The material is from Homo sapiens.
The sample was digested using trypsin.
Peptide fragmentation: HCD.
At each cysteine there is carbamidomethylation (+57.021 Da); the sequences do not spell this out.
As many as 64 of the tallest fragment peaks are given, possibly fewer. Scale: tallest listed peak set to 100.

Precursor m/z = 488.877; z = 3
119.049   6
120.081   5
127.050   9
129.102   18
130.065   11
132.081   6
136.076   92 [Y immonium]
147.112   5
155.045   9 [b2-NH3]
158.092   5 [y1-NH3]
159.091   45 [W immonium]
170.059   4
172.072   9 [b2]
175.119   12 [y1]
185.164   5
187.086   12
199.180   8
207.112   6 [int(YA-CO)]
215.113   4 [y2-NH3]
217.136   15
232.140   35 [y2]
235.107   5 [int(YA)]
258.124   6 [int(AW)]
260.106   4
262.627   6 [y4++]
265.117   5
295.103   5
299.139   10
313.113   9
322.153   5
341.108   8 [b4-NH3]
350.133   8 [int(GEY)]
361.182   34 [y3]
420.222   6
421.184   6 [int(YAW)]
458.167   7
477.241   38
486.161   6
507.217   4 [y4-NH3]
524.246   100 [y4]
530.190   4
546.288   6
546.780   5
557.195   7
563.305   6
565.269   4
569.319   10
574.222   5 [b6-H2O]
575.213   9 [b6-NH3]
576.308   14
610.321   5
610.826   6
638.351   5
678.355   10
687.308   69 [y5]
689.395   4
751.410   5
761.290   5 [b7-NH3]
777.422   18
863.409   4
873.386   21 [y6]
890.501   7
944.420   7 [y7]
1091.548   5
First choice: GNGEYAWYYEGR
Estimated probability: 99%
Modified residues: none
Calculated monoisotopic mass: 1463.6106 Da
Taxon: Homo sapiens
Precursor neutral mass: 1463.609 Da